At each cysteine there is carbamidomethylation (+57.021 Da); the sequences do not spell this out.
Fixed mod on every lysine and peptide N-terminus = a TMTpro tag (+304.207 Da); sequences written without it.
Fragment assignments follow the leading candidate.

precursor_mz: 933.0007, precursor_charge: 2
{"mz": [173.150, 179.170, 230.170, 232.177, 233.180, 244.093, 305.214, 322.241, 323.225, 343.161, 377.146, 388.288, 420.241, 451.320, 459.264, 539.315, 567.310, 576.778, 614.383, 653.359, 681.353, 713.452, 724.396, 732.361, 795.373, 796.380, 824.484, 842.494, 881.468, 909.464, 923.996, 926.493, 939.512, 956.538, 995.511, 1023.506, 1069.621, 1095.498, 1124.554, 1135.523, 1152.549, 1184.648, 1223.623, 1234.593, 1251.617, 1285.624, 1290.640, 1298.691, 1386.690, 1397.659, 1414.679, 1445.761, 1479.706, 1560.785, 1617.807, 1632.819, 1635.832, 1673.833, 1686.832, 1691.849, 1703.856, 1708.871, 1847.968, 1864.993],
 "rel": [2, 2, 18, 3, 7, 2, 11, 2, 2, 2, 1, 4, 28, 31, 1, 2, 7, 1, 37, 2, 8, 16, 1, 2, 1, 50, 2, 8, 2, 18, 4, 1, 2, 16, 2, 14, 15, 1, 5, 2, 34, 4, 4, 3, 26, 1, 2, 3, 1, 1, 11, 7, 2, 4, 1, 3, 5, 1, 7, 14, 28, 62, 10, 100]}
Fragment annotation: 244.093: int(NE) | 305.214: cleaved tag | 343.161: int(NDI) | 377.146: int(FND) | 420.241: b(1) | 451.320: y(1) | 539.315: a(2) | 567.310: b(2) | 614.383: y(2) | 653.359: a(3) | 681.353: b(3) | 713.452: y(3) | 796.380: b(4) | 824.484: y(4)-H2O | 842.494: y(4) | 881.468: a(5) | 909.464: b(5) | 923.996: p-H2O++ | 939.512: y(5)-NH3 | 956.538: y(5) | 995.511: a(6) | 1023.506: b(6) | 1069.621: y(6) | 1124.554: a(7) | 1135.523: b(7)-NH3 | 1152.549: b(7) | 1184.648: y(7) | 1223.623: a(8) | 1234.593: b(8)-NH3 | 1251.617: b(8) | 1298.691: y(8) | 1386.690: a(9) | 1397.659: b(9)-NH3 | 1414.679: b(9) | 1445.761: y(9) | 1864.993: p
Peptide: DFNDINEVYK
Probability correct: 99%
Close rivals: none
Formula: C72[13C]14H131N15[15N]4O26
Bonds covered: 9 of 9
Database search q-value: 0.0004
From protein: 2-iminobutanoate/2-iminopropanoate deaminase (RIDA, A0A9F2QW89)
Location: 88-97
Organism: Python bivittatus
Measured neutral mass: 1863.987 Da

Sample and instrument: The material is from Python bivittatus. Sample details: material: heart ventricle tissue; mixed: pooled feeding timepoints (TMT multiplex). Digestion: trypsin. For these measurements the instrument was Q Exactive HF-X. Note that fragments of known charge are reported as if singly charged.